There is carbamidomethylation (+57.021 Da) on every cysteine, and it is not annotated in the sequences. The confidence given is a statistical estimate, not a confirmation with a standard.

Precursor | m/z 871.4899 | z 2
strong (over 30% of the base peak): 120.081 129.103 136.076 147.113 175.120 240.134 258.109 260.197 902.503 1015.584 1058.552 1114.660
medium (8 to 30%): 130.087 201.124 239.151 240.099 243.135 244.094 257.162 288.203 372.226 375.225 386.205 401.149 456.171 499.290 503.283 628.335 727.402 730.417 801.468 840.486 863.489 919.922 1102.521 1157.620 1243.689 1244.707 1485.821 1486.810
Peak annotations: y1-H2O 129.103 | y1-NH3 130.087 | y1 147.113 | b2-H2O 239.151 | internal QE-H2O 240.099 | b2-NH3 240.134 | internal EL 243.135 | internal QD 244.094 | b2 257.162 | internal QE 258.109 | y2 260.197 | y3 375.225 | b3 386.205 | b4 499.290 | y4 503.283 | b5 628.335 | b6 727.402 | y6 730.417 | b7 840.486 | y8 902.503 | y9 1015.584 | y10 1114.660 | y11 1243.689 | y13 1485.821
Candidate: KQELEVLTANIQDLK
How sure: 0.99
Other contenders: nothing close
Calculated mass: 1740.9622 Da
Error: +1.8 ppm
Intensity explained: 64%
Bond coverage: 11 of 14
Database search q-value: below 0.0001
Precursor neutral mass: 1740.965 Da
Stretches of unproven order: K1-Q2, T8-A9, N10-I11

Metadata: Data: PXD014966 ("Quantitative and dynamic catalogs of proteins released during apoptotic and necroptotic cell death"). The specimen is from Homo sapiens. Experimental condition: time: 7 h; method: label-free. Proteins were proteolysed with trypsin. Fragmentation by HCD.